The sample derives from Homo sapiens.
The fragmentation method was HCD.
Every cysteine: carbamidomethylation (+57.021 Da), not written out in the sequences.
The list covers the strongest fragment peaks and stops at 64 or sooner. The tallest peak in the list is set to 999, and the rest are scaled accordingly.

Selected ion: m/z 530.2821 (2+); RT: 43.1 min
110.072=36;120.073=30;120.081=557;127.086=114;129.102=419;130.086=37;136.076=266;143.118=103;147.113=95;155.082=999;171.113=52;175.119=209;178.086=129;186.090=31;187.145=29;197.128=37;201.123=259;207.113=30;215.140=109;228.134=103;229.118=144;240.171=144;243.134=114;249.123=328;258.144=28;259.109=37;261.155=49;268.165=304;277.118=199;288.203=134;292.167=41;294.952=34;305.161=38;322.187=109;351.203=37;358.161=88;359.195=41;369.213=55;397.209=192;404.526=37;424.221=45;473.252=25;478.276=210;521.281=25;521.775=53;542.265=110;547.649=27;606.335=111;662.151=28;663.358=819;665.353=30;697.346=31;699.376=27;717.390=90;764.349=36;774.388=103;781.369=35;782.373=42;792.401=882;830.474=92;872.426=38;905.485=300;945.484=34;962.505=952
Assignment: PGIEGQGVFR 99%
PTMs: none
Elemental formula: C47H74N14O14
Mass error: -1.2 ppm
Explained intensity: 66%
Protein match: Filamin-A (FLNA, P21333)
Organism: Homo sapiens
Observed mass: 1058.550 Da
Peak annotations:
b_2	155.082
y_9	962.505
y_7	792.401
y_6	663.358
Imm-F	120.081
b_3	268.165
y_8	905.485
y_4	478.276
y_1	175.119
b_4	397.209
a_3	240.171
internal IE	243.134
a_2	127.086
y_5	606.335
y_2	322.187
internal IE-CO	215.140
y_7-H2O	774.388
internal GI-CO	143.118
a_4	369.213
p-NH3^2+	521.775
internal GI	171.113
y_2-NH3	305.161
y_9-NH3	945.484
p-H2O^2+	521.281